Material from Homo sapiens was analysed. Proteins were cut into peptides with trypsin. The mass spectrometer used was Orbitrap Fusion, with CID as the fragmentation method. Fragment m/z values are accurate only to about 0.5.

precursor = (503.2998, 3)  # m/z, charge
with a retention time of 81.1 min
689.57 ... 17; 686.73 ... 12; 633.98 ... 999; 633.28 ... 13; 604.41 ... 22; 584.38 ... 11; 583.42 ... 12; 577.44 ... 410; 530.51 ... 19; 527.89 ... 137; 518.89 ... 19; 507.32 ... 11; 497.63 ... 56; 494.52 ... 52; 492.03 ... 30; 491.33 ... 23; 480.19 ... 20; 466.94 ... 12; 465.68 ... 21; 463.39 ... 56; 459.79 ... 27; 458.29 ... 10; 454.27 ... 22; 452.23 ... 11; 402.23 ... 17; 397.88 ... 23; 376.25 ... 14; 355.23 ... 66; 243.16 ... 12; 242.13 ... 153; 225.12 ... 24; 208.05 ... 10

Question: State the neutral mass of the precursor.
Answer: 1506.878 Da, which is the difference m/z − 1.00728 multiplied by 3.

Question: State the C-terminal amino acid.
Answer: Lysine [K].

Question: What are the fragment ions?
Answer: 225.12 is b2-NH3; 242.13 is b2; 355.23 is b3; 454.27 is b4; 463.39 is y6²⁺; 527.89 is y7²⁺; 577.44 is y8²⁺; 633.98 is y9²⁺

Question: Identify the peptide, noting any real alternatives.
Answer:
- LQIVEMPLAHK(tmt), 99%

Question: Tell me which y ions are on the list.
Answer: y6, y7, y8 and y9.

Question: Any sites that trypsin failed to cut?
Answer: Missed cleavages: none.

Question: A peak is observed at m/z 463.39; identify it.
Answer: It is y6²⁺ at m/z 463.39: the last 6 residues (MPLAHK), charge 2+.